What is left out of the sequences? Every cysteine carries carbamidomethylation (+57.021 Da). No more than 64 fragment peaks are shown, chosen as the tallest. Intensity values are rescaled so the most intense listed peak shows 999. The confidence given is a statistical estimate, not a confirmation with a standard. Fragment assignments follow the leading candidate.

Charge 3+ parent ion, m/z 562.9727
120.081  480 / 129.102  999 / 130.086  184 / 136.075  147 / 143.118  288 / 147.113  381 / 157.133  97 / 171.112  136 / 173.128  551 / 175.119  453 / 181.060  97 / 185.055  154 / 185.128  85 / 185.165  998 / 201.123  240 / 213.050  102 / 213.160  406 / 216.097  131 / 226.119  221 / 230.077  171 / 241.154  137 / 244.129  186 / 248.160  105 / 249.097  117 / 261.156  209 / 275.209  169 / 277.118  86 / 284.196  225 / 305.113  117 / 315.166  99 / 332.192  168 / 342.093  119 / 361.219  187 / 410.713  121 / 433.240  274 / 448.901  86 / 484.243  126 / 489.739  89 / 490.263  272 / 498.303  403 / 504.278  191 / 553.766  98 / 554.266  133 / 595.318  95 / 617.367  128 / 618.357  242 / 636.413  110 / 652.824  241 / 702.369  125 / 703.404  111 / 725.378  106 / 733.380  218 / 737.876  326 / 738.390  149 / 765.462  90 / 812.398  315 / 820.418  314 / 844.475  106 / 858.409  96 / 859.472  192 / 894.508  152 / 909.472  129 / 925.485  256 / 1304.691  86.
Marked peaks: y1+ +K = 147.113, y2+ +N = 261.156, y3+ +A = 332.192, y4+ +T = 433.240, y5+ +A = 504.278, y6+ +L = 617.367, y8+ +NQ = 859.472, y11++ +SDK = 595.318, y12++ +D = 652.824, y13++ +V = 702.369, y14++ +A = 737.876, b2+ +VI = 213.160, b3+ +A = 284.196, y1-H2O+ = 129.102, y1-NH3+ = 130.086, y2-NH3+ = 244.129, y3-NH3+ = 315.166, a2+ = 185.165
Top hit: VIAVDSDKNQLATANK [very strong]
Mods: none | Molecular formula: C71H123N21O26 | Matched intensity: 40% | Bonds covered: 11 of 15 | From protein: Peroxisomal bifunctional enzyme (EHHADH, Q08426) | Residues: 323-338 | Protein's organism: Homo sapiens | Stretches of unproven order: V1-I2, S6-K8, N9-Q10

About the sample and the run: The sample originates from Homo sapiens. Recorded for this sample: clinical group: histologically normal; time: fetal; material: gut; extract: basic reversed-phase peptide fractionation; method: basic reversed-phase fractionation, LTQ Orbitrap Elite; fraction: 04. Dissociation method: HCD.